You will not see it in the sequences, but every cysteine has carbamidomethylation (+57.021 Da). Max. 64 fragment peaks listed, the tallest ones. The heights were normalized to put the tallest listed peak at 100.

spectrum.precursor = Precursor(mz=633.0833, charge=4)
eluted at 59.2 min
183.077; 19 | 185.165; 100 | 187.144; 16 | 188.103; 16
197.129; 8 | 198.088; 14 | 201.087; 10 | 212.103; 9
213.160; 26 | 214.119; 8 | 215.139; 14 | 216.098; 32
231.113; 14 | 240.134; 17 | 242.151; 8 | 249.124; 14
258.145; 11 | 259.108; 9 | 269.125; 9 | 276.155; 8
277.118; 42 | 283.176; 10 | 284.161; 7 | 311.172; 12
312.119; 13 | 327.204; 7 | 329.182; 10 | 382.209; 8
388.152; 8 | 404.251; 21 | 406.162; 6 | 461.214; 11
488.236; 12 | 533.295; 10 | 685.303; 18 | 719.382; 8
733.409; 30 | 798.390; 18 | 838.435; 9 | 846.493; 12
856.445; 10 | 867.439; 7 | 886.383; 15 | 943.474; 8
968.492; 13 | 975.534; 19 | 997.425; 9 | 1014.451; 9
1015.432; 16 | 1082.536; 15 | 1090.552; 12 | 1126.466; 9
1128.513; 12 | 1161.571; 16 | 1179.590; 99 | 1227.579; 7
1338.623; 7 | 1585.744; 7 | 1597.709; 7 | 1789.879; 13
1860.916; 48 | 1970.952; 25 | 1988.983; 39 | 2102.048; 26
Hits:
* LVNTLQADADRLEDELVTEKEK (confidence 99%)
Mass error: +2.8 ppm
Bond coverage: 13 of 21
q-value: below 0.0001
Labelled peaks:
a(2)	185.165
y(16)	1860.916
y(17)	1988.983
internal NT	216.098
y(6)	733.409
b(2)	213.160
y(18)	2102.048
y(17)-H2O	1970.952
y(3)	404.251
y(8)	975.534
internal NT-CO	188.103
internal TL-CO	187.144
internal NT-H2O	198.088
internal TL	215.139
y(15)	1789.879
internal NTL-H2O	311.172
y(7)	846.493
y(9)	1090.552
internal TEKE	488.236
y(2)-H2O	258.145
y(4)	533.295
internal NTL	329.182
b(8)-NH3	838.435
internal VN	214.119
y(2)	276.155
internal LQ	242.151
internal TL-H2O	197.129
b(3)	327.204

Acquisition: Source species: Schistosoma mansoni. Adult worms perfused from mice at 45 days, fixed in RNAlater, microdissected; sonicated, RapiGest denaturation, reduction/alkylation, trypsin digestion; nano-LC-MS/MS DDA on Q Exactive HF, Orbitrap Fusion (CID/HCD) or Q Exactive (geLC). Sample details: material: esophageal fragment; time: adult, 45 days after mouse infection. Cleavage enzyme: trypsin.